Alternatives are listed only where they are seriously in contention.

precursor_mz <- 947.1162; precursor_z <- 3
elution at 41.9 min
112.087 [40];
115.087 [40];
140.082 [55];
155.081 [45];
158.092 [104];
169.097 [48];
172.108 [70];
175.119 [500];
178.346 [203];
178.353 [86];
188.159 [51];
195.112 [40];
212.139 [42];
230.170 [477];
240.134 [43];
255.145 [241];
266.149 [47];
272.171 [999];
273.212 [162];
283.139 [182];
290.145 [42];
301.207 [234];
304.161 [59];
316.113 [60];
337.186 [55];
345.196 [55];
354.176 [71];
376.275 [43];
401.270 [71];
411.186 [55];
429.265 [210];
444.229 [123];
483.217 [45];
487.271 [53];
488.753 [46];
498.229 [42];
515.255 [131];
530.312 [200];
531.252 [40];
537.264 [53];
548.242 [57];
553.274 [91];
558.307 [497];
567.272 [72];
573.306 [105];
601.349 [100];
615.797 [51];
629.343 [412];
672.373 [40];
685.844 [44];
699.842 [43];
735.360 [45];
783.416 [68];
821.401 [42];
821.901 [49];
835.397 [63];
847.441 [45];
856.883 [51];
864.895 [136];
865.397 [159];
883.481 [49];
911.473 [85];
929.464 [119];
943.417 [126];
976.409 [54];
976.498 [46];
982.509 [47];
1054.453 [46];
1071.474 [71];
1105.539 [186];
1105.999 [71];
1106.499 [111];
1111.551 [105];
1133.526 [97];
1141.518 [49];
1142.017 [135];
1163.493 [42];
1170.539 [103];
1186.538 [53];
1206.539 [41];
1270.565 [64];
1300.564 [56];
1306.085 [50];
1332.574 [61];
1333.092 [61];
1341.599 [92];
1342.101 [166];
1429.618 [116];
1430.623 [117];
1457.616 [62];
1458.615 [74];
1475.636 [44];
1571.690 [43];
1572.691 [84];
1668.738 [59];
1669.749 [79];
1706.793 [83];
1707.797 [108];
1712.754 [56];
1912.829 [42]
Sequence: [TMT6plex]-AQEAPGQAEPPAAAEVQGAGNENEPR plus a sodium ion in place of a proton (+21.982 Da), site not determined (0.90)
Protein match: Na(+)/H(+) exchange regulatory cofactor NHE-RF1 (NHERF1, O14745) | Organism: Homo sapiens
Fragment matches: 272.17 [y2] | 175.12 [y1] | 558.31 [b3] | 230.17 [tag ion] | 629.34 [b4] | 255.15 [y2-NH3] | 301.21 [b1] | 429.27 [b2] | 530.31 [a3] | 1105.54 [a9] | 283.14 [internal-PGQ] | 273.21 [a1] | 515.26 [y4] | 943.42 [y9] | 1106.50 [y22^2 iso1] | 1707.80 [y17 iso1] | 158.09 [y1-NH3] | 1170.54 [y11] | 601.35 [a4] | 1133.53 [b9] | 911.47 [b7] | 1706.79 [y17] | 1106.00 [y22^2] | 354.18 [internal-APGQ] | 401.27 [a2] | 1071.47 [y10] | 783.42 [b6] | 337.19 [internal-PPAA] | 537.26 [internal-PPAAAE] | 883.48 [a7] | 1141.52 [y23^2] | 169.10 [internal-AP] | 982.51 [b8] | 266.15 [internal-PPA] | 1054.45 [y10-NH3] | 155.08 [internal-PG] | 240.13 [internal-PAA] | 498.23 [y4-NH3] | 112.09 [imm R-NH3] | 195.11 [internal-PP]

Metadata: Species in the dataset: Homo sapiens and Mus musculus. Cryo-pulverized tumors lysed in 8M urea, LysC/trypsin digested, TMT11 labelled, high-pH RP fractionated (96 to 25 fractions); Fe-NTA phosphopeptide enrichment; Easy-nLC 1200 with Orbitrap Fusion Lumos, HCD. Recorded for this sample: material: patient-derived xenograft tumor; clinical group: ER-positive breast cancer; fraction: 04. Enzyme used for proteolysis: trypsin. These are HCD spectra.